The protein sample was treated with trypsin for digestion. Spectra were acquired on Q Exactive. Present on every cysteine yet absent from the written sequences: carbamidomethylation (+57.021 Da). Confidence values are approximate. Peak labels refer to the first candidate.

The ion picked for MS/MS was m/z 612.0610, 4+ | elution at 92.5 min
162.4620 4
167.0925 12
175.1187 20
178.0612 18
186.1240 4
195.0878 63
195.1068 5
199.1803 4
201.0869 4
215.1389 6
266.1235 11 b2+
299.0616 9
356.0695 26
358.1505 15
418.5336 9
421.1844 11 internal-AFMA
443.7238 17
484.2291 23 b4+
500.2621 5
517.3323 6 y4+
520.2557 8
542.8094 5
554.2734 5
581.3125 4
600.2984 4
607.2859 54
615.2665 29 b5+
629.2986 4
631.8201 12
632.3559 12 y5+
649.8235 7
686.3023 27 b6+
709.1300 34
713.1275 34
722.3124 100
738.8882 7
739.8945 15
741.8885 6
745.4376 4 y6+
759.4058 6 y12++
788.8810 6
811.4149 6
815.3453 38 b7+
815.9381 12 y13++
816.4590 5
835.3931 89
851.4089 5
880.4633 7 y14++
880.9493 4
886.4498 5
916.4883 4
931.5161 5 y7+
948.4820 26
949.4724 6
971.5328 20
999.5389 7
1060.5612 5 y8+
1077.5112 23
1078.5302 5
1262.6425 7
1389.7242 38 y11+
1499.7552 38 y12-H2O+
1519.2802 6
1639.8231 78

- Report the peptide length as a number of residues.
  Peptide length = 20 residues.

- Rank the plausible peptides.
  {"HQAFMAELQSNKEWLDKIEK": "very strong, 99%"}

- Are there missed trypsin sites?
  After K12 and K17; 2 in total.

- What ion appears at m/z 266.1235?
  m/z 266.1235 is assigned as b2+, that is, the first 2 residues (HQ), charge 1+.

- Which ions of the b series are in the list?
  b2, b4, b5, b6 and b7.

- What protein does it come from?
  Spectrin beta chain (LOC113110710, A0A6P6QAS1, Carassius auratus), residues 1316 to 1335; it is shared, with other genes numbering 1.